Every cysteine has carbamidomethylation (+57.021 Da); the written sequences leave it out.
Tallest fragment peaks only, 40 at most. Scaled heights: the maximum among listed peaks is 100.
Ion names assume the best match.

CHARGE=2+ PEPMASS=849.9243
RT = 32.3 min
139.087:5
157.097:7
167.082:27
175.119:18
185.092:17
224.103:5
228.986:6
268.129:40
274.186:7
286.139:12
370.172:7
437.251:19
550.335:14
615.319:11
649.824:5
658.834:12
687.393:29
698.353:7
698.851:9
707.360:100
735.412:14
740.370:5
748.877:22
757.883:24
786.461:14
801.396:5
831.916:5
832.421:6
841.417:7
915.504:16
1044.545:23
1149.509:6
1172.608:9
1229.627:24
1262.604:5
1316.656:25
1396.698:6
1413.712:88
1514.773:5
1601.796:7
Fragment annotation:
175.119 y_1
274.186 y_2
437.251 y_3
550.335 y_4
687.393 y_5
786.461 y_6
915.504 y_7
1044.545 y_8
1172.608 y_9
1229.627 y_10
615.319 y_10 2+
1316.656 y_11
658.834 y_11 2+
1413.712 y_12
707.360 y_12 2+
1514.773 y_13
757.883 y_13 2+
1601.796 y_14
801.396 y_14 2+
185.092 b_2
286.139 b_3
1149.509 b_11
1262.604 b_12
649.824 y_11-H2O 2+
1396.698 y_12-NH3
698.353 y_12-H2O 2+
698.851 y_12-NH3 2+
748.877 y_13-H2O 2+
167.082 b_2-H2O
268.129 b_3-H2O
157.097 a_2
841.417 precursor-NH3 2+
370.172 internal-PSGQ
Best candidate: PSTPSGQEEVHLYVR (firm)
Modified residues: none; Molecular formula: C74H115N21O25; Calculated monoisotopic mass: 1697.8373 Da; Precursor error: -1.9 ppm; Bond coverage: 14 of 14; Termini: one end was not made by the enzyme; Order not shown by the fragments: none

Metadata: Recorded for this sample: organism: Metallosphaera javensis; material: whole cells; treatment: none (host monoculture). Enzymatic digestion was performed using trypsin. Which instrument and fragmentation? Orbitrap Exploris 480 and HCD.